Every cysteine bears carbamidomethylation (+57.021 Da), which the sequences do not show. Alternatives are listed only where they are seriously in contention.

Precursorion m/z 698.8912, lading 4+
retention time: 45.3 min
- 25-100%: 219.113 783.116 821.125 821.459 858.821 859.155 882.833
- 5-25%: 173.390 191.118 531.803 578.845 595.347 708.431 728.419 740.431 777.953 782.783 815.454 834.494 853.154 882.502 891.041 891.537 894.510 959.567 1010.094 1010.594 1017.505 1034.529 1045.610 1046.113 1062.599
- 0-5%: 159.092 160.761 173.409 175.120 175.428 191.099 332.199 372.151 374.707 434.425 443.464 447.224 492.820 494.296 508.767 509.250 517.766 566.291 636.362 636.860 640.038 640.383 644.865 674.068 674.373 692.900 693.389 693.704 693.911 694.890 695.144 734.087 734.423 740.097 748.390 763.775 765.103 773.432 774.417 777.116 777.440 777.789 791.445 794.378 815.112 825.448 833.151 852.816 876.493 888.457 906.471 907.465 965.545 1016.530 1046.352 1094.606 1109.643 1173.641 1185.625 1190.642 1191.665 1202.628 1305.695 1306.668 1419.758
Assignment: FALDGAQATHLLVALDGDRGTVLALVR - 99%
Modifications: none | Theoretical neutral mass: 2791.5345 Da | Precursor mass error: +0.4 ppm | Share of listed intensity explained: 73% | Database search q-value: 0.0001 | From protein: Acyl-CoA dehydrogenase (acdA1, A0A0D8FY89) | Precursor neutral mass: 2791.536 Da
Labelled peaks: y1 175.120 | a2 191.118 | b2 219.113 | b3 332.199 | int DGAQ 372.151 | b4 447.224 | y9++ 492.820 | y11++ 578.845 | y12++ 636.362 | y12++ iso1 636.860 | y13++ 692.900 | y14++ 728.419 | y21+++ 740.097 | y22+++ 763.775 | y15++ 777.953 | y23+++ 782.783 | y23+++ iso1 783.116 | y24+++ 821.125 | y24+++ iso1 821.459 | y16++ 834.494 | y25+++ 858.821 | y25+++ iso1 859.155 | y26+++ 882.502 | y26+++ iso1 882.833 | y17++ 891.041 | y17++ iso1 891.537 | y18++ 959.567 | y19++ 1010.094 | y19++ iso1 1010.594 | y20++ 1045.610 | y20++ iso1 1046.113 | y21++ 1109.643

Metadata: Species: Ferrimicrobium acidiphilum DSM 19497. Recorded for this sample: run type: fraction series; strain: DSM 19497; material: cells; fraction: basic reverse phase fraction 04. The protease used was trypsin. Fragmentation by HCD; spectra measured on Orbitrap Fusion.